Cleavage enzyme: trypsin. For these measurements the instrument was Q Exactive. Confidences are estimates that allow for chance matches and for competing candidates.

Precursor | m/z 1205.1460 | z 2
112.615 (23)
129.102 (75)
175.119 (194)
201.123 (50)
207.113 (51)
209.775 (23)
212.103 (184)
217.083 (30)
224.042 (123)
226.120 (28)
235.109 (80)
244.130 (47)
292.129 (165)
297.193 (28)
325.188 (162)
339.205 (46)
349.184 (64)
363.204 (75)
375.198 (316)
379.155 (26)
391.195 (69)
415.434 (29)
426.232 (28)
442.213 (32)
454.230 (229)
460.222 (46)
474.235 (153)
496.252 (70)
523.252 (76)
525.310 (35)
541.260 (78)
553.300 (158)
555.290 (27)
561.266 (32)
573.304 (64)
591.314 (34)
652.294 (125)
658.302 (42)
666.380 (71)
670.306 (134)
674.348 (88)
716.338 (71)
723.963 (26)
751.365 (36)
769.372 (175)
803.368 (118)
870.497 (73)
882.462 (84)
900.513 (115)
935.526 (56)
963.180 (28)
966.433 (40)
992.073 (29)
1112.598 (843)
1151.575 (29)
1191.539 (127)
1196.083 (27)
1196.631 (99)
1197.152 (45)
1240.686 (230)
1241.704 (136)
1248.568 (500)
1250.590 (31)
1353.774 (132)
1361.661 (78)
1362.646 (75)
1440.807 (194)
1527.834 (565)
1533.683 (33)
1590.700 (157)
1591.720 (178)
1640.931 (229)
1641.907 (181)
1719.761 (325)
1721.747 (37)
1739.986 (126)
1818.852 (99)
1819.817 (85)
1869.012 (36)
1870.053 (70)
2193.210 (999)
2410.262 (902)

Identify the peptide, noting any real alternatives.
SEPNLEVISSLKPDLIIADAER
Estimated confidence: 0.99

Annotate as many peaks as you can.
y20 (2193.210), y10 (1112.598), y14 (1527.834), y3 (375.198), y11 (1240.686), int(EPNL) (454.230), y15 (1640.931), y1 (175.119), y13 (1440.807), int(PN) (212.103), b7 (769.372), int(PNL) (325.188), int(PNLEV) (553.300), b6 (670.306), y12 (1353.774), y16 (1739.986), b6-H2O (652.294), y8 (900.513), precursor-NH3++ (1196.631), y6 (674.348), b8 (882.462), b5 (541.260), b5-H2O (523.252), y16++ (870.497), int(PNLEVI) (666.380), int(IS) (201.123), b7-H2O (751.365), y17 (1869.012), y5 (561.266), b2 (217.083)

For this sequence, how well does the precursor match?
Calculated m/z: 1205.1472; error: -1.0 ppm.